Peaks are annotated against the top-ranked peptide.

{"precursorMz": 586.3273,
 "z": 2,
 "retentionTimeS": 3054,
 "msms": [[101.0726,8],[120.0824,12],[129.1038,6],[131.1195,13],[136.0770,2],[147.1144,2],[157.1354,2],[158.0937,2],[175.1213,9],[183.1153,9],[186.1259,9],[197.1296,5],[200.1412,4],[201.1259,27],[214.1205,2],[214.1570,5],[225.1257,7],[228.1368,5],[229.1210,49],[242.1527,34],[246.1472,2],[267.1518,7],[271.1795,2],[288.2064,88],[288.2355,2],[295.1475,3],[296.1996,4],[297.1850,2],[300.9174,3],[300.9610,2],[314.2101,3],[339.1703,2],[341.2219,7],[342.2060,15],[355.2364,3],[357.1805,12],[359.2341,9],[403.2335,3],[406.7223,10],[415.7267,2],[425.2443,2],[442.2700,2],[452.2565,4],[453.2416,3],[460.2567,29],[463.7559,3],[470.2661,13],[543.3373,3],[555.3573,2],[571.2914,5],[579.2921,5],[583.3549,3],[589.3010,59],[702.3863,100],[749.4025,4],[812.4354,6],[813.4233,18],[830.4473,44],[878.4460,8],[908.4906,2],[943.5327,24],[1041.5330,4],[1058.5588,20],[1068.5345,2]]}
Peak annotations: 101.0726 [imm Q]; 158.0937 [y1-NH3]; 175.1213 [y1]; 201.1259 [a2]; 214.1570 [LQ-CO internal]; 229.1210 [b2]; 242.1527 [LQ internal]; 271.1795 [y2-NH3]; 288.2064 [y2]; 314.2101 [a3]; 342.2060 [b3]; 355.2364 [LQL internal]; 357.1805 [DLQ internal]; 403.2335 [y3]; 406.7223 [y7-H2O++]; 415.7267 [y7++]; 442.2700 [a4]; 452.2565 [b4-H2O]; 453.2416 [b4-NH3]; 460.2567 [y4]; 463.7559 [y8-NH3++]; 470.2661 [b4]; 555.3573 [a5]; 571.2914 [y5-H2O]; 583.3549 [b5]; 589.3010 [y5]; 702.3863 [y6]; 812.4354 [y7-H2O]; 813.4233 [y7-NH3]; 830.4473 [y7]; 943.5327 [y8]; 1041.5330 [y9-NH3]; 1058.5588 [y9]
Best candidate: LDLQLEGDLR
Estimated confidence: almost certain, 99%
Not ruled out: none in contention
Modified residues: none
Formula: C50H86N14O18
Calculated mass: 1170.6245 Da
Precursor error: +13.3 ppm
Intensity explained: 81%
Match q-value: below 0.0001
Source protein: Small ribosomal subunit protein uS13 (rpsM, A0AB35FZL1)
Organism: Leuconostoc gelidum
Neutral mass: 1170.640 Da

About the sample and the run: The proteins were cleaved with trypsin. MS instrument: Q Exactive HF-X | fragmentation: HCD.